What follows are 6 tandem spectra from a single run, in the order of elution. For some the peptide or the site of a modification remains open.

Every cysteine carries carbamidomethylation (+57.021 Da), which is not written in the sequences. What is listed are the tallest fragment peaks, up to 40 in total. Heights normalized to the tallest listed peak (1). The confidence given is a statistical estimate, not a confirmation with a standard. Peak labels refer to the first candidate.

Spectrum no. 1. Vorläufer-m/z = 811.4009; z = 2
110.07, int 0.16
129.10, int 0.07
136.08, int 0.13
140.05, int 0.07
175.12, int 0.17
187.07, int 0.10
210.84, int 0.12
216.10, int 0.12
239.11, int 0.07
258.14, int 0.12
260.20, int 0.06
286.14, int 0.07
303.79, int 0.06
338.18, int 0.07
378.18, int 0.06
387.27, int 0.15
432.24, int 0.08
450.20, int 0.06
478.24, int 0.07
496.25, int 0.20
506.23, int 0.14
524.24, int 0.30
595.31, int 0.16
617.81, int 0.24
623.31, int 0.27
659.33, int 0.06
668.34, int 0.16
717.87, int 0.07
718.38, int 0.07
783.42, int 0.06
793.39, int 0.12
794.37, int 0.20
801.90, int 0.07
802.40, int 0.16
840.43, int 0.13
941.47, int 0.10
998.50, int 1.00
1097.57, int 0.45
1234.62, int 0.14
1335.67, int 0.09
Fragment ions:
y1 +R: 175.12
y3 +IV: 387.27
y8: 840.43
y9 +T: 941.47
y10 +G: 998.50
y11 +V: 1097.57
y12 +H: 1234.62
y12 2+: 617.81
y13 +T: 1335.67
y13 2+: 668.34
y14 2+ +V: 717.87
b2 +GE: 187.07
b3 +V: 286.14
b5 +TH: 524.24
b6 +V: 623.31
y13-H2O 2+: 659.33
b5-H2O: 506.23
a3: 258.14
a5: 496.25
a6: 595.31
prec-H2O 2+: 801.90
prec-NH3 2+: 802.40
int GTG: 216.10
int TH: 239.11
int VTH: 338.18
immonium H: 110.07
y14 2+ isotope: 718.38
Putative peptide: GEVTHVGTGHSGDIVR selected as M+1
Conf.: fairly confident
Next best: none close
Backbone bonds with an ion: 9 of 15
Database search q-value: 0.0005
Order not fixed by the main ion series: G1-E2, G9-D13, I14-V15

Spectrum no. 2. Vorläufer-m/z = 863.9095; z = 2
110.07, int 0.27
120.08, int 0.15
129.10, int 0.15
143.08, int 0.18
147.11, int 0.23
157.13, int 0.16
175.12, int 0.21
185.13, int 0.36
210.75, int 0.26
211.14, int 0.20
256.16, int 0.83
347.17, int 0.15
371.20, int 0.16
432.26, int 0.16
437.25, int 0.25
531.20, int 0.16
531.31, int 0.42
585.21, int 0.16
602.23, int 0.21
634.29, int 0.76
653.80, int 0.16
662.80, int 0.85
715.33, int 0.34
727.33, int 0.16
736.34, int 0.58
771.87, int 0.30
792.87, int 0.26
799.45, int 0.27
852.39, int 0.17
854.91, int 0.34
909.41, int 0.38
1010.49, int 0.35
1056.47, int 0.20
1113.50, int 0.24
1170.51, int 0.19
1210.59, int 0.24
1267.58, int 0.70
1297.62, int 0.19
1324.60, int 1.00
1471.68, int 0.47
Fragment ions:
y1 +K: 147.11
y3 +SH: 371.20
y7: 715.33
y8 +H: 852.39
y9 +G: 909.41
y10 +F: 1056.47
y11 +G: 1113.50
y12 +G: 1170.51
y13 +P: 1267.58
y13 2+: 634.29
y14 +G: 1324.60
y14 2+: 662.80
y15 +F: 1471.68
y15 2+: 736.34
y16 2+ +L: 792.87
b2 +AA: 143.08
b3 +L: 256.16
y1-H2O: 129.10
y14-H2O 2+: 653.80
y15-H2O 2+: 727.33
prec-H2O 2+: 854.91
int AL-CO: 157.13
int AL: 185.13
immonium H: 110.07
immonium F: 120.08
Putative peptide: AALFGPGGFGHGGTESHK
Conf.: fairly confident
Next best: none close
Backbone bonds with an ion: 12 of 17
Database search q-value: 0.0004
Order not fixed by the main ion series: G12-E15, S16-H17

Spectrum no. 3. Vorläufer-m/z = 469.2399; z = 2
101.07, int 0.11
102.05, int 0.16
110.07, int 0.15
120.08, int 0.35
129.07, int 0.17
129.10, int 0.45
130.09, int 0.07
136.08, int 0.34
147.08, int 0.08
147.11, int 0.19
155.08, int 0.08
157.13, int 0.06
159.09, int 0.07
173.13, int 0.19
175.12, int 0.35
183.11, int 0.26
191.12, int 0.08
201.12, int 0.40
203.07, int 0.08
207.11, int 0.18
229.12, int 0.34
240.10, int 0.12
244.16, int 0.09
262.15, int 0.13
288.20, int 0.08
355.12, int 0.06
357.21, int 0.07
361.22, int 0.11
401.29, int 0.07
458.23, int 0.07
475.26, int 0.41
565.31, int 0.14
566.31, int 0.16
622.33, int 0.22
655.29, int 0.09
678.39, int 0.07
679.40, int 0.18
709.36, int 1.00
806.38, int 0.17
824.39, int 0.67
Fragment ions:
y1 +R: 175.12
y2 +S: 262.15
y3 +V: 361.22
y4 +N: 475.26
y5 +F: 622.33
y6 +S: 709.36
y7 +D: 824.39
b2 +LD: 229.12
y4-NH3: 458.23
y7-H2O: 806.38
a2: 201.12
int DS: 203.07
immonium F: 120.08
Putative peptide: LDSFNVSR
Conf.: confident
Next best: none close
Backbone bonds with an ion: 7 of 7
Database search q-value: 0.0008
Order not fixed by the main ion series: none

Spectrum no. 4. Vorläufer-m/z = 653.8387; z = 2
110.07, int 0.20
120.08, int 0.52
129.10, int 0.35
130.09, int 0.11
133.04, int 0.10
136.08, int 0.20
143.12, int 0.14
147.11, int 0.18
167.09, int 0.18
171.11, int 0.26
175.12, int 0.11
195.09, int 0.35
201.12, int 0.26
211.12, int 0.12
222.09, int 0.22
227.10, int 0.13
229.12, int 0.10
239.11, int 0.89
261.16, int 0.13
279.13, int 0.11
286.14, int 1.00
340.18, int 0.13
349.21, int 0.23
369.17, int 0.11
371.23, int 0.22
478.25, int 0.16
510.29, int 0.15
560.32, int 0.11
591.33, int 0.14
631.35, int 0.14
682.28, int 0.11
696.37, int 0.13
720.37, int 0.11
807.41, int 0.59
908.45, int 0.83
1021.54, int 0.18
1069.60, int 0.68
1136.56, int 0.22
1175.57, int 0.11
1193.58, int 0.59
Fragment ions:
y1 +K: 147.11
y3 +TT: 349.21
y4 +E: 478.25
y5 +L: 591.33
y6 +E: 720.37
y7 +S: 807.41
y8 +T: 908.45
y9 +L: 1021.54
y10 +D: 1136.56
y11 +G: 1193.58
b2 +IG: 171.11
b3 +D: 286.14
y1-H2O: 129.10
y1-NH3: 130.09
y11-H2O: 1175.57
a2: 143.12
int DL-CO: 201.12
int DL: 229.12
Putative peptide: IGDLTSELETTK
Conf.: confident
Next best: none close
Backbone bonds with an ion: 10 of 11
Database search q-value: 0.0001
Order not fixed by the main ion series: none

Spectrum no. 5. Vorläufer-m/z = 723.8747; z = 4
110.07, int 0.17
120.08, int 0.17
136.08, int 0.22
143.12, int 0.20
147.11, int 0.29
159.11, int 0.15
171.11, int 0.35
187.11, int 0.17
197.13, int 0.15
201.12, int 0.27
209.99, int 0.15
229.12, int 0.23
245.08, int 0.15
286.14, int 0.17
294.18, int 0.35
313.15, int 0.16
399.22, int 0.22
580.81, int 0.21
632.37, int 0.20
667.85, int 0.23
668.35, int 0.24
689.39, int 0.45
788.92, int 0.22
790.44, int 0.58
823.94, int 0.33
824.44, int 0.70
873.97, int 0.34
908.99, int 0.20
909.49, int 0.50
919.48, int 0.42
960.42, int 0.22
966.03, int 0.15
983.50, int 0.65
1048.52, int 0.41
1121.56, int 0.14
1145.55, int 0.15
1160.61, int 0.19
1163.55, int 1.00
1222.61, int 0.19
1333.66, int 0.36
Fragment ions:
y11 2+: 667.85
y13 2+ +Q[Deamidated]I: 788.92
y14 2+ +A: 824.44
y15 2+ +V: 873.97
y16 2+ +A: 909.49
y17 2+ +I: 966.03
b2 +VS: 187.11
b10: 960.42
y22-NH3 2+: 1222.61
b4-H2O: 313.15
a2: 159.11
immonium H: 110.07
immonium Y: 136.08
y11 2+ isotope: 668.35
Putative peptide: VSGSVGTEQDIAVAQ[Deamidated]IITHPNYHSPLR selected as M+2
Conf.: leaning
Next best: VSGSVGTEQDIAVAQIITHPNYHSPLR selected as M+3, doubtful
Either deamidation, or the instrument picked a heavier isotope.

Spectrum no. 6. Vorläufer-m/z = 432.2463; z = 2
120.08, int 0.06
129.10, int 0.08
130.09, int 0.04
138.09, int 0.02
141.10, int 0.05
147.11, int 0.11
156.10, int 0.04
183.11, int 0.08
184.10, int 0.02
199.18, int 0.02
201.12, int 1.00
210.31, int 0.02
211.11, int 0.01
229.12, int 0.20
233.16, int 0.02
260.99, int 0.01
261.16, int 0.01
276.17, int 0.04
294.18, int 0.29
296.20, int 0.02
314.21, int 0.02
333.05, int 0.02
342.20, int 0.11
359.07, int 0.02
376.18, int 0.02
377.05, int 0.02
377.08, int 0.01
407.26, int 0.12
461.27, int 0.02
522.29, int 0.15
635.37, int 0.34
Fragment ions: none
Putative peptide: none found

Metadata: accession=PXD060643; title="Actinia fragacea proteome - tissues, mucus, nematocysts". The biological source of the sample is Actinia fragacea. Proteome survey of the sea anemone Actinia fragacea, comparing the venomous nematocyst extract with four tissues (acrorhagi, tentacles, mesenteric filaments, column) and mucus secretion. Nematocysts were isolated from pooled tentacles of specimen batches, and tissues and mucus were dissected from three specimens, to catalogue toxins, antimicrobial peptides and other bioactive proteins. Sample details: extract: SDT buffer protein extract, trypsin digest. The peptides result from digestion with trypsin. Setup: Q Exactive HF, HCD.